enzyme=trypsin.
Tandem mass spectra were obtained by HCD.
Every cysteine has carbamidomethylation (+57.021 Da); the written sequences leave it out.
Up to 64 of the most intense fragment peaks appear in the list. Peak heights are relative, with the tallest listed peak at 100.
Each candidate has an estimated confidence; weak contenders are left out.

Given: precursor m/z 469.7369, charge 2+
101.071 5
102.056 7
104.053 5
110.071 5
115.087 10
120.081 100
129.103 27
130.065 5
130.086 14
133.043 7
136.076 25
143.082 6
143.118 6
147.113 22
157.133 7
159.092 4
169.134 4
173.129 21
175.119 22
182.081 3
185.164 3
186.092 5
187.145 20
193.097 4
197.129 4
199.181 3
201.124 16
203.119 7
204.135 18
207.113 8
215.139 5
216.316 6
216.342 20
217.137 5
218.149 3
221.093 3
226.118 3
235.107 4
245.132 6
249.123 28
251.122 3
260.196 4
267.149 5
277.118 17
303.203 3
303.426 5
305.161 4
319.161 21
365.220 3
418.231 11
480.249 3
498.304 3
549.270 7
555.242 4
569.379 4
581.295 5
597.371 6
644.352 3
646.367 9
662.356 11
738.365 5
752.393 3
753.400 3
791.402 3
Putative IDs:
- FELMVN(deam)GK [99%]
Mods: deamidation on N6 | Precursor mass error: +1.4 ppm | Intensity explained: 49% | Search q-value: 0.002 | Observed mass: 937.459 Da
Interpreted peaks: 102.056: imm E; 104.053: imm M; 120.081: imm F; 129.103: y1-H2O; 130.086: y1-NH3; 147.113: y1; 204.135: y2; 217.137: int LM-CO; 245.132: int LM; 249.123: a2; 277.118: b2; 319.161: y3; 418.231: y4; 549.270: y5; 662.356: y6; 791.402: y7